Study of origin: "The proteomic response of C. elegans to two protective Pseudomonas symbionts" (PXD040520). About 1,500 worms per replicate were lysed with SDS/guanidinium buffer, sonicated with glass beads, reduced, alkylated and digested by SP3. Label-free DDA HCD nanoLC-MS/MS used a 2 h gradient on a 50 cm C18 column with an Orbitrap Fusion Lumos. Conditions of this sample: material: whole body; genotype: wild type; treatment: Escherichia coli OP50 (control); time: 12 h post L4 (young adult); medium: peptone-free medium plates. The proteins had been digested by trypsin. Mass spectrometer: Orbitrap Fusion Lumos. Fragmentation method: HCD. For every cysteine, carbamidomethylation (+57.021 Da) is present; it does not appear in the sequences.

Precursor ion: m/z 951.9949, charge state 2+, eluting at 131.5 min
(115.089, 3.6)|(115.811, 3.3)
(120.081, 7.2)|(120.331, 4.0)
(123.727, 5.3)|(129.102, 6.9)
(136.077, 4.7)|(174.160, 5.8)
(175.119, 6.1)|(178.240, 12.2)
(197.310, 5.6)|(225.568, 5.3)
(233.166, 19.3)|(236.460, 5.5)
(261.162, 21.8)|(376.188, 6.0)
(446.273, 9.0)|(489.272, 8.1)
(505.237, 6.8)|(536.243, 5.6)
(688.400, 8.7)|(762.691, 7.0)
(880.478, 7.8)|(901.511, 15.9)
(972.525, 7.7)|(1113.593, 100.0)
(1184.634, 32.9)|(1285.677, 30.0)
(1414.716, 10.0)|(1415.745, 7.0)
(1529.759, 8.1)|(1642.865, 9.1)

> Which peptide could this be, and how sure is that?
IFIDETAPDNVLEVTAR
Match probability: 99%

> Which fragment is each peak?
120.081 is immonium F; 175.119 is y1; 233.166 is a2; 261.162 is b2; 376.188 is internal-FID; 446.273 is y4; 489.272 is b4; 688.400 is y6; 901.511 is y8; 1113.593 is y10; 1184.634 is y11; 1285.677 is y12; 1414.716 is y13; 1529.759 is y14

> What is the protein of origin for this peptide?
E3 ubiquitin-protein ligase hecd-1 (hecd-1, V6CLA2), residues 60 to 76.